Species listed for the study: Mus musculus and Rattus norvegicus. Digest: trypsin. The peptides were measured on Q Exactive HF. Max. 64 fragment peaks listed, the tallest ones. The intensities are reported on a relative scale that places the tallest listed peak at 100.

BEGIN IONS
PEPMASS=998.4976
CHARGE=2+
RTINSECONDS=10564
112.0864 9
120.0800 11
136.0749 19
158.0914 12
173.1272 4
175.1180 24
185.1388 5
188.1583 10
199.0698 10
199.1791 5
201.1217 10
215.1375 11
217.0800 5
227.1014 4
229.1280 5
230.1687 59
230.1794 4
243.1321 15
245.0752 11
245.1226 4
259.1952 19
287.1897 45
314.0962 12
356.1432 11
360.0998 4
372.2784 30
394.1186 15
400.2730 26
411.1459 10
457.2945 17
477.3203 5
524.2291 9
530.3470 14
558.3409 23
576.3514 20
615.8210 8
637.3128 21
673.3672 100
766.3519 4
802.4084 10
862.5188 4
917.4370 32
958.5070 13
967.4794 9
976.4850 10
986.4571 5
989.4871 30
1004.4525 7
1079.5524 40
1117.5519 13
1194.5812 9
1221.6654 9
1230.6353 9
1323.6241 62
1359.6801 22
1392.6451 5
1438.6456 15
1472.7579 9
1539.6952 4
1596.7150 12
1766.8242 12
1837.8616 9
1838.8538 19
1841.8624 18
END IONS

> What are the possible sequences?
(+229.16)-GLGTDEDSLIEIIC(+45.99)SR
Conf.: 0.99

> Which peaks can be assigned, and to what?
  112.0864 R-NH3 immonium
  158.0914 y1-NH3
  173.1272 SL-CO internal
  175.1180 y1
  199.0698 TD-H2O internal
  201.1217 SL internal
  215.1375 IE-CO internal
  217.0800 TD internal
  230.1687 cleaved tag
  243.1321 IE internal
  245.0752 DE internal
  245.1226 y2-NH3
  259.1952 a1
  287.1897 b1
  360.0998 DED internal
  372.2784 a2
  394.1186 y3-NH3
  400.2730 b2
  411.1459 y3
  457.2945 b3
  524.2291 y4
  530.3470 a4
  558.3409 b4
  637.3128 y5
  673.3672 b5
  766.3519 y6
  802.4084 b6
  917.4370 b7
  986.4571 b8-H2O
  989.4871 precursor-H2O++
  1079.5524 y9
  1117.5519 b9
  1194.5812 y10
  1230.6353 b10
  1323.6241 y11
  1359.6801 b11
  1438.6456 y12
  1472.7579 b12
  1539.6952 y13
  1596.7150 y14